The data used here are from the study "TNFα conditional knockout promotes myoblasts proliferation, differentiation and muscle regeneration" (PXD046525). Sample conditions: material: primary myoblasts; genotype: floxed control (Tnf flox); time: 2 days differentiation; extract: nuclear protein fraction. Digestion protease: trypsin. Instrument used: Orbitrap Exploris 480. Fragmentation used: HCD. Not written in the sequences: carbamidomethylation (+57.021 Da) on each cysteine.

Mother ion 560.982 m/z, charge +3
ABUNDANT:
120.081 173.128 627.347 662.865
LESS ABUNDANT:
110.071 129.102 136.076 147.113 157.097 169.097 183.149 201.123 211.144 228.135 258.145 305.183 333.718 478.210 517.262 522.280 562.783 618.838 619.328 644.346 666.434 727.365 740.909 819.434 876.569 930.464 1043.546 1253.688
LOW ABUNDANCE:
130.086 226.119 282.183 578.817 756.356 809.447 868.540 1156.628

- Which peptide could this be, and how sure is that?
  SLGVAPLLGNNKPDASK [0.99]

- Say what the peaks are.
  147.113 y1
305.183 y3
517.262 y5
930.464 y9
1043.546 y10
522.280 y10^2+
1156.628 y11
578.817 y11^2+
1253.688 y12
627.347 y12^2+
662.865 y13^2+
740.909 y15^2+
201.123 b2
258.145 b3
129.102 y1-H2O
130.086 y1-NH3
618.838 y12-NH3^2+
173.128 a2
157.097 internal GV
169.097 internal AP
183.149 internal PL-CO
211.144 internal PL
228.135 internal GVA
282.183 internal APL

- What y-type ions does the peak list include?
  y1, y3, y5, y9, y10, y11, y12, y13 and y15.

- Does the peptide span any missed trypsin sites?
  There are none.

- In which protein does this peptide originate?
  Transport and Golgi organization protein 1 homolog (Mia3, Q8BI84), residues 559 to 575.